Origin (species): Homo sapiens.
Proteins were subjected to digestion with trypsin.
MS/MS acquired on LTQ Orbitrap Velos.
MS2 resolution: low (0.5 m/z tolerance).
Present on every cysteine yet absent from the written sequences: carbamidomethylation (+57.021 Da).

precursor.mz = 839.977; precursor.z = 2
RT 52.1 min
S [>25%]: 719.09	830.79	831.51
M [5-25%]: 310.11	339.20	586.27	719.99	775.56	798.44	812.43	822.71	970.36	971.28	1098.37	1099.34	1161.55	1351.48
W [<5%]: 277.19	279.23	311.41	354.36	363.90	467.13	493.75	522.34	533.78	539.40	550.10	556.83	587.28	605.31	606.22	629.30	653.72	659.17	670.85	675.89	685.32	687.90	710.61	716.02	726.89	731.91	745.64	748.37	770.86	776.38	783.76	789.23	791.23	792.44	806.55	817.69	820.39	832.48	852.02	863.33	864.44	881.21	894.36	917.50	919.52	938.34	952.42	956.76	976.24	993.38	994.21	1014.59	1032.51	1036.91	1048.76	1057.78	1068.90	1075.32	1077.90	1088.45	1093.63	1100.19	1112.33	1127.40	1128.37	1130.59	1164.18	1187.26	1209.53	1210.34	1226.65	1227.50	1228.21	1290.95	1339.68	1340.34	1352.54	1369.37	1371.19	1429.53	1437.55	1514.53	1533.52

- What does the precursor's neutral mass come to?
  1677.939 Da. Working: subtract the proton mass 1.00728 from the m/z, then multiply by 2.

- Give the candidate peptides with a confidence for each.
  ELPLQKGDIVYIYK
How sure: secure, 99%
Not ruled out: none

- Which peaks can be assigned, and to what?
  310.11: y2 | 586.27: y4 | 685.32: y5 | 798.44: y6 | 970.36: y8 | 1339.68: y11 | 719.09: y12^2 | 775.56: y13^2 | 1093.63: b10 | 748.37: b7-18 | 830.79: parent-18^2 | 587.28: y4+i